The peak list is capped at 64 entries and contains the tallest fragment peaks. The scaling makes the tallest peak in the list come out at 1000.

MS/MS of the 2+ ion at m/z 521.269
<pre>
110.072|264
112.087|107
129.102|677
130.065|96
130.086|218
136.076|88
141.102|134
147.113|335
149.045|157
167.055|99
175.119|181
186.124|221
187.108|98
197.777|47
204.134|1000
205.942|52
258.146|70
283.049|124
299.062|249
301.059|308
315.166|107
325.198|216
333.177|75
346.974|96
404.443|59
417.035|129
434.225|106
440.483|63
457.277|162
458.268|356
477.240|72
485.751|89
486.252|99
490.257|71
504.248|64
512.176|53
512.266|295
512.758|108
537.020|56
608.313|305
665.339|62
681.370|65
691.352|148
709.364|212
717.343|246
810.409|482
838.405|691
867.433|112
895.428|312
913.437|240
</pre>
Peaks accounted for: 112.087 (imm. R-NH3), 129.102 (y1-H2O), 130.086 (y1-NH3), 141.102 (a2), 147.113 (y1), 186.124 (y2-H2O), 187.108 (y2-NH3), 204.134 (y2), 315.166 (y3-H2O), 325.198 (b3), 333.177 (y3), 434.225 (y4), 477.240 (y9-NH3++), 485.751 (y9++), 486.252 (y9++ M+1), 512.266 (p-H2O++), 512.758 (p-NH3++), 608.313 (b6), 681.370 (a7), 691.352 (b7-H2O), 709.364 (b7), 717.343 (y7), 810.409 (a8), 838.405 (b8), 867.433 (a9), 895.428 (b9)
Putative peptide: APRPGETEGK, 0.99
PTMs: none | Calculated monoisotopic mass: 1040.5251 Da | Matched intensity: 67% | Backbone bonds with an ion: 6 of 9 | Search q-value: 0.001 | Source protein: Guanylate kinase (gmk, A0A857DMK5) | Residues: 42-51 | Protein's organism: Dehalobacter restrictus | Observed mass: 1040.523 Da

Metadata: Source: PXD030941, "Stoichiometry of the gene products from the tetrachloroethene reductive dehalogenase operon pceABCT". The material is from Dehalobacter restrictus. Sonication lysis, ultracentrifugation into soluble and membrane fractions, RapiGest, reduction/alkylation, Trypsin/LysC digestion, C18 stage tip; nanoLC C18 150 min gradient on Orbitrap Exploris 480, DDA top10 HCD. The proteins underwent trypsin digestion. Run on Orbitrap Exploris 480, fragmented with HCD.